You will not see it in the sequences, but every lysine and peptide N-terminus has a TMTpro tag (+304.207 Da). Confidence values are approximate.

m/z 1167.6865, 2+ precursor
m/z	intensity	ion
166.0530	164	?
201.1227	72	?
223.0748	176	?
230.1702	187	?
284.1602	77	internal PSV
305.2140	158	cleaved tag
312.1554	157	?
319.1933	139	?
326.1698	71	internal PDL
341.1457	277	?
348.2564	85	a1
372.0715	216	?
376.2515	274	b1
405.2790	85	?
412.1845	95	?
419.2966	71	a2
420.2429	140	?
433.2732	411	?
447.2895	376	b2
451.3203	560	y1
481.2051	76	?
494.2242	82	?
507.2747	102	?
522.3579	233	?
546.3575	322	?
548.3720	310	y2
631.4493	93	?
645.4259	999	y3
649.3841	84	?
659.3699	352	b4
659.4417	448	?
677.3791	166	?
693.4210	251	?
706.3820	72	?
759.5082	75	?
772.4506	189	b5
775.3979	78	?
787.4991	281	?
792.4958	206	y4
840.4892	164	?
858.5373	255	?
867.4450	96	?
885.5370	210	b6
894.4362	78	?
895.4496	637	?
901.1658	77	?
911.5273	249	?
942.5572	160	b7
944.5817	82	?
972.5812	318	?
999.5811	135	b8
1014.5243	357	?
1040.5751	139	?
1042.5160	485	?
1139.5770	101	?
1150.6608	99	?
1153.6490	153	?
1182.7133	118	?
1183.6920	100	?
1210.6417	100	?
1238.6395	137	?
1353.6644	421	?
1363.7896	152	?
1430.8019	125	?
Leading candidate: AAPDLLGGPSVFIFPPK
Match confidence: firm, 99%
Molecular formula: C100[13C]14H178N20[15N]4O27
Monoisotopic mass: 2333.3644 Da
Mass error: -2.6 ppm
Explained intensity: 32%
Order not shown by the fragments: P3-D4, P9-I13

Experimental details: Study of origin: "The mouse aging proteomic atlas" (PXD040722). Taxon: Mus musculus. Sample conditions: strain: C57BL/6J; genotype: wild type; mixed in run: ages 6, 15, 24 and 30 months. Peptides were produced with trypsin as the protease. Measurements were performed with Orbitrap Fusion Lumos as the instrument.